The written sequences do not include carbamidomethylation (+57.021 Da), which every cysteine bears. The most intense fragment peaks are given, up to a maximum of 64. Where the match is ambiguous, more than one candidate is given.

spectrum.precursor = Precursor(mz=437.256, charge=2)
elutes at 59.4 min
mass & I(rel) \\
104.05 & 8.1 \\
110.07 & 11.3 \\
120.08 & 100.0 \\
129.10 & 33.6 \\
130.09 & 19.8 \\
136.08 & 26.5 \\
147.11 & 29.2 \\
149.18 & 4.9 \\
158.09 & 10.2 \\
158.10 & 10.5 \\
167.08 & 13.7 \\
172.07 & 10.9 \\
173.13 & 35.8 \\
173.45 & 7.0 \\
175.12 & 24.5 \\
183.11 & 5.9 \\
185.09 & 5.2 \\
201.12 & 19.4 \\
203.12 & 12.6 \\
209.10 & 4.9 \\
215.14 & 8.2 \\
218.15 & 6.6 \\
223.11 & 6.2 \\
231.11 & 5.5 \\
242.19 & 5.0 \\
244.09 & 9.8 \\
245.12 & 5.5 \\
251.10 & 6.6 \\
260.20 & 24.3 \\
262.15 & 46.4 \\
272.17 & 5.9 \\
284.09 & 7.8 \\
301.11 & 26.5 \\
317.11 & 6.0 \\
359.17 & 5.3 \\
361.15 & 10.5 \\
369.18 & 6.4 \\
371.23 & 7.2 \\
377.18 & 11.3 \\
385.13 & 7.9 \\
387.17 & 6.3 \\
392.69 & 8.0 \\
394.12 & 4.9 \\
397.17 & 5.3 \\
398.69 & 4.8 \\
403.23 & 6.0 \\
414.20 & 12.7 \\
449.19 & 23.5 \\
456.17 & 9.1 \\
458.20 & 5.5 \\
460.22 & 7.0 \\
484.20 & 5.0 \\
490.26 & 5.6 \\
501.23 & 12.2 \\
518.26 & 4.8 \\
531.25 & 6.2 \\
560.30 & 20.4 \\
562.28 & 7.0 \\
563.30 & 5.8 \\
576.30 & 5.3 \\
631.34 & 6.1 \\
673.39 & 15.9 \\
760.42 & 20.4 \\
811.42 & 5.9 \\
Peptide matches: {"ISLGNEIK": "very high"}
Monoisotopic mass: 872.4967 Da; Bonds covered: 6 of 7; Residues whose order the peaks leave open: N5-E6
Ion assignments:
173.13	a2
129.10	y1-H2O
147.11	y1
301.11	internal GNE
260.20	y2
760.42	y7
560.30	y5
130.09	y1-NH3
201.12	b2
673.39	y6
414.20	internal LGNE
371.23	b4
183.11	b2-H2O
242.19	y2-H2O
Probable co-eluting peptide: CSHAFNVLDSR, charge 3, m/z 435.87; its peaks: y1 175.12, y2 262.15, y3 377.18, b3 385.13, b4 456.17, y4 490.26

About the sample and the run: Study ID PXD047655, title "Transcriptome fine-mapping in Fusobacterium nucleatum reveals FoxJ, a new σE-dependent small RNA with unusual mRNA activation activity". Species sampled: Fusobacterium nucleatum subsp. nucleatum ATCC 23726. Sample details: strain: ATCC 23726; material: cells; genome: NZ_CP028109.1. Digestion enzyme: trypsin. Precursors were fragmented using HCD; instrument: Orbitrap Fusion.